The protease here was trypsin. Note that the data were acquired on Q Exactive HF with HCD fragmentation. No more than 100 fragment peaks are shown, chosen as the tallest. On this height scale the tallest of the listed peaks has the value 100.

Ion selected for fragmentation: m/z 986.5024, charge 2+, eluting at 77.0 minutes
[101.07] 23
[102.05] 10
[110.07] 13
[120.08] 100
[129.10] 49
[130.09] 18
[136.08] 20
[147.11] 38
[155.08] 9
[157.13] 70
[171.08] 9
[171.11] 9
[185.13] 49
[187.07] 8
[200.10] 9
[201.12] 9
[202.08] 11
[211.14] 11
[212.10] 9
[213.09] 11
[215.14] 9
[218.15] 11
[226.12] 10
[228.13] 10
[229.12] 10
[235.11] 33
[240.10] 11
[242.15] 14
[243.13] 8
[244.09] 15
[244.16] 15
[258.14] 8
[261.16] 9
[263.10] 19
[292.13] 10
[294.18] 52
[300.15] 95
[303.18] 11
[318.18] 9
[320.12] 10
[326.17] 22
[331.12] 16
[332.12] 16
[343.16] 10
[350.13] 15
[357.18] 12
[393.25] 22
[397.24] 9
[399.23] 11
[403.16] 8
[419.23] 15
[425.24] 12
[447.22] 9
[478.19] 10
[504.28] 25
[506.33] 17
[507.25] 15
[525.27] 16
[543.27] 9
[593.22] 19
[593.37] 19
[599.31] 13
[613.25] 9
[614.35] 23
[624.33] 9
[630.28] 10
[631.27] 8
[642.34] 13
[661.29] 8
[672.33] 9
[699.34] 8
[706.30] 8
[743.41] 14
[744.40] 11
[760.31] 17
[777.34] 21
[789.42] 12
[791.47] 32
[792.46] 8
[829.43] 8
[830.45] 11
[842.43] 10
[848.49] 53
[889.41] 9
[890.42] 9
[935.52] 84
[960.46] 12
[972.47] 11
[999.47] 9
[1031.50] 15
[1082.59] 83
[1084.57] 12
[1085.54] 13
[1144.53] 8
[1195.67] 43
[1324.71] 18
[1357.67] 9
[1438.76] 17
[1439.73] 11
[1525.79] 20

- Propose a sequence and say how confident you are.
  AIDFSNELFSGPTSLVFK
Estimated confidence: fairly confident

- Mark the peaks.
  147.11 -> y1; 294.18 -> y2; 393.25 -> y3; 506.33 -> y4; 593.37 -> y5; 791.47 -> y7; 848.49 -> y8; 935.52 -> y9; 1082.59 -> y10; 1195.67 -> y11; 1324.71 -> y12; 1438.76 -> y13; 1525.79 -> y14; 185.13 -> b2; 300.15 -> b3; 447.22 -> b4; 777.34 -> b7; 890.42 -> b8; 129.10 -> y1-18; 130.09 -> y1-17; 630.28 -> b6-18; 631.27 -> b6-17; 760.31 -> b7-17; 157.13 -> a2; 419.23 -> a4; 155.08 -> int(GP); 201.12 -> int(SL); 202.08 -> int(SN); 215.14 -> int(EL-28); 229.12 -> int(ID); 235.11 -> int(FS); 243.13 -> int(EL); 244.09 -> int(NE); 261.16 -> int(LF); 263.10 -> int(DF); 292.13 -> int(FSG); 331.12 -> int(SNE); 332.12 -> int(DFS-18); 343.16 -> int(SGPT); 350.13 -> int(DFS); 357.18 -> int(NEL); 478.19 -> int(FSNE); 102.05 -> immonium E; 120.08 -> immonium F

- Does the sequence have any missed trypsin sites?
  Missed cleavages: none.

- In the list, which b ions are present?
  b2, b3, b4, b7 and b8.

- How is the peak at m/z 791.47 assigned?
  The peak at m/z 791.47 is y7: the last 7 residues (PTSLVFK), charge 1+.

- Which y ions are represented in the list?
  y1, y2, y3, y4, y5, y7, y8, y9, y10, y11, y12, y13 and y14.